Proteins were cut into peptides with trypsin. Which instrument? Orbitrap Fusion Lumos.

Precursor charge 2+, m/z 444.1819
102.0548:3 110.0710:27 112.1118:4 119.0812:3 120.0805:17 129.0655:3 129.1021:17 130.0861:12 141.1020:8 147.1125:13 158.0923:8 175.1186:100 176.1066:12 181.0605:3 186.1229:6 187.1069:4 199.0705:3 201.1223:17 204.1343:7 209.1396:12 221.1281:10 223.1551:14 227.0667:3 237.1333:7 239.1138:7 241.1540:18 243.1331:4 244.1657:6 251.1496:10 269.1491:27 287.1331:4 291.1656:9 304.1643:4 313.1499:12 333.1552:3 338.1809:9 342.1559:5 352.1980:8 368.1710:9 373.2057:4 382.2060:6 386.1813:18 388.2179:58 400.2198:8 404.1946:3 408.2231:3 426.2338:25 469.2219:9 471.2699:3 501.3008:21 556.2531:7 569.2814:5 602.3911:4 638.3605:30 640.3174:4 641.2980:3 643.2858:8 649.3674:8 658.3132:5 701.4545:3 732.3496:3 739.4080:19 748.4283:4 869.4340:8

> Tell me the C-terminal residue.
Residue: arginine (R).

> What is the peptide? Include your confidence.
EDSSMYR
Confidence: 0.99

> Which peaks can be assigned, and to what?
102.05 a1, 158.09 y1-NH3, 175.12 y1, 227.07 b2-H2O, 338.18 y2, 469.22 y3, 556.25 y4, 643.29 y5